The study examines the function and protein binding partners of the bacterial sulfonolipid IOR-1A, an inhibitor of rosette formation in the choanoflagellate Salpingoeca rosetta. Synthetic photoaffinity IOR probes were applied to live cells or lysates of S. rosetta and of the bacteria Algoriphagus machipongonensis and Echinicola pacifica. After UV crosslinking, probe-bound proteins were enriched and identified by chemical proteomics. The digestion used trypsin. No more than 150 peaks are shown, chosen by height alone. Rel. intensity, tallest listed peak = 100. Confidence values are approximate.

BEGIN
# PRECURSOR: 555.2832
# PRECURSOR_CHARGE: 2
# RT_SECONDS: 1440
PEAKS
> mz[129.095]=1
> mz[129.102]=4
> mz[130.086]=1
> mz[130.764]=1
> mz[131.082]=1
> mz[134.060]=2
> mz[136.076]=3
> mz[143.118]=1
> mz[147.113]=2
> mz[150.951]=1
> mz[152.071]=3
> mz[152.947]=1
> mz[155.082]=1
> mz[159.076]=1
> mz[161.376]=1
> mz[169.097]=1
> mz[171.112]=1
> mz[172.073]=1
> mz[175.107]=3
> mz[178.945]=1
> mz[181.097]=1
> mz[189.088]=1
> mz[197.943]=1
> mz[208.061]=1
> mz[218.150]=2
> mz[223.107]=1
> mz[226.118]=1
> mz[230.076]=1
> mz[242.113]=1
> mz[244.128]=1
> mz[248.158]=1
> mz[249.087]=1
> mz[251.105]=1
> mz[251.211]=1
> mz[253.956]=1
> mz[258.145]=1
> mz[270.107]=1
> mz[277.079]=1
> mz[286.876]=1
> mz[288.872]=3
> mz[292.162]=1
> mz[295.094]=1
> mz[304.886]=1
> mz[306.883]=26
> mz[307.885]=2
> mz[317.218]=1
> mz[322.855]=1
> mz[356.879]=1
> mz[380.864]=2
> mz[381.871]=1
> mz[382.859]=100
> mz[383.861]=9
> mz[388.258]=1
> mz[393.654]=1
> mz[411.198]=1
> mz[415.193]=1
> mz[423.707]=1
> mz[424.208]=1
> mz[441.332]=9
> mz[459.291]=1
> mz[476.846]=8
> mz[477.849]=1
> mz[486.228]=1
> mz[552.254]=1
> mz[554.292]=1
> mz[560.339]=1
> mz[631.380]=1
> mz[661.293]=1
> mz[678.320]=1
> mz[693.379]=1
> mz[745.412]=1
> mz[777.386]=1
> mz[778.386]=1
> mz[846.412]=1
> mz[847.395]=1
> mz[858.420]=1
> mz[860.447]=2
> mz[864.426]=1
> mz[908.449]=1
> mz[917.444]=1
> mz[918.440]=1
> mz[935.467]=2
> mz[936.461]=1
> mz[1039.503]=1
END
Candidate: KYSQGNVSAVG (60%)
Labelled peaks: 175.107 y_2+, 292.162 b_2+, 678.320 b_6+, 777.386 b_7+, 864.426 b_8+, 935.467 b_9+, 661.293 b_6-NH3+, 846.412 b_8-H2O+, 847.395 b_8-NH3+, 423.707 b_8-H2O++, 917.444 b_9-H2O+, 918.440 b_9-NH3+, 136.076 immonium Y, 424.208 b_8-H2O++ iso1, 778.386 b_7+ iso1